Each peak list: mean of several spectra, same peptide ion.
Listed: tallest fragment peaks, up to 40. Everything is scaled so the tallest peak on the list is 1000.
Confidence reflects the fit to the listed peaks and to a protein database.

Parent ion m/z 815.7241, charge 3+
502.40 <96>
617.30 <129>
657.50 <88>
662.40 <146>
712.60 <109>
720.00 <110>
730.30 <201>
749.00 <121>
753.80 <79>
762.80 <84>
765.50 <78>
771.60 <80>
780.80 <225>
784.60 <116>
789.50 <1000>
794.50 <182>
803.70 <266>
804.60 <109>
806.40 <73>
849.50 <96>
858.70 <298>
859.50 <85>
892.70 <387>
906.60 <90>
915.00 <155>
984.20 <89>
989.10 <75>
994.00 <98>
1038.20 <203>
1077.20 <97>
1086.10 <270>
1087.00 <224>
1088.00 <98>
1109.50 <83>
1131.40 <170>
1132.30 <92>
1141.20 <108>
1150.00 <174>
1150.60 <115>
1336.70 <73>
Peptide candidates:
- LASPTFLEC[Carbamidomethyl]LGFADNFC[Carbamidomethyl]NIQK, 0.99
Mods: carbamidomethylation on C9 and carbamidomethylation on C17 | Monoisotopic mass: 2444.1505 Da | Organism: Schizosaccharomyces pombe
Ions assigned: 502.40 (y4), 662.40 (y5 +C[Carbamidomethyl]), 1109.50 (y9), 657.50 (y11++ +GF), 858.70 (y14++ +EC[Carbamidomethyl]L), 915.00 (y15++ +L), 1131.40 (y19++), 617.30 (b6), 730.30 (b7 +L), 1336.70 (b12), 892.70 (b16++), 1086.10 (b19++ +C[Carbamidomethyl]NI), 1150.00 (b20++ +Q), 849.50 (y14-H2O++), 1077.20 (b19-H2O++), 1141.20 (b20-H2O++)

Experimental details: Organism of origin: Schizosaccharomyces pombe. Frag. method: CID. Fragment tolerance: 0.5 m/z.